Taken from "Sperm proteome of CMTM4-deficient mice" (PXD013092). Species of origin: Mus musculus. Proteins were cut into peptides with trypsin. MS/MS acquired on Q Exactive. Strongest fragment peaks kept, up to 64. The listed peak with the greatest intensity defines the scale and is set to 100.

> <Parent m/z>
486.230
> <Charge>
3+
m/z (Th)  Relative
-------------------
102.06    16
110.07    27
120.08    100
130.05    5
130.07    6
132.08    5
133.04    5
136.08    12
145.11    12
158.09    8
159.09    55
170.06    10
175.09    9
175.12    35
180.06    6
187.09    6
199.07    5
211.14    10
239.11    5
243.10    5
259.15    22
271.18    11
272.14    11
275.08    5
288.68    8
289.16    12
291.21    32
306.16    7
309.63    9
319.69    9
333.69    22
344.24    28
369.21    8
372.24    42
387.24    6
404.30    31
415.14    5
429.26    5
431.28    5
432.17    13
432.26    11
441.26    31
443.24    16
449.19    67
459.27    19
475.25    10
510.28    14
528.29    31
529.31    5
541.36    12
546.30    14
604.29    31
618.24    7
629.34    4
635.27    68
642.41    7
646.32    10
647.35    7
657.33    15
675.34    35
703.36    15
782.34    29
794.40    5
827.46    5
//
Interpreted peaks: 175.12 (y1 +R), 289.16 (y2 +N), 449.19 (y3 +C[Carbamidomethyl]), 635.27 (y4 +W), 782.34 (y5 +F), 259.15 (b2 +[iTRAQ4plex]-GG), 372.24 (b3 +L), 459.27 (b4 +S), 546.30 (b5 +S), 675.34 (b6 +E), 158.09 (y1-NH3), 272.14 (y2-NH3), 432.17 (y3-NH3), 618.24 (y4-NH3), 309.63 (y4-NH3++), 441.26 (b4-H2O), 528.29 (b5-H2O), 657.33 (b6-H2O), 344.24 (a3), 431.28 (a4), 647.35 (a6), 275.08 (internal C[Carbamidomethyl]N), 102.06 (imm E), 120.08 (imm F), 133.04 (imm C(cam)), 159.09 (imm W), 145.11 (whole tag)
Possible identities:
1. [iTRAQ4plex]-GGLSSEFWC[Carbamidomethyl]NR: very strong, 99%
Calculated mass: 1455.6687 Da
Bonds covered: 9 of 10
Taxon: Mus musculus
Specificity: one end was not made by the enzyme
Order not shown by the fragments: G1-G2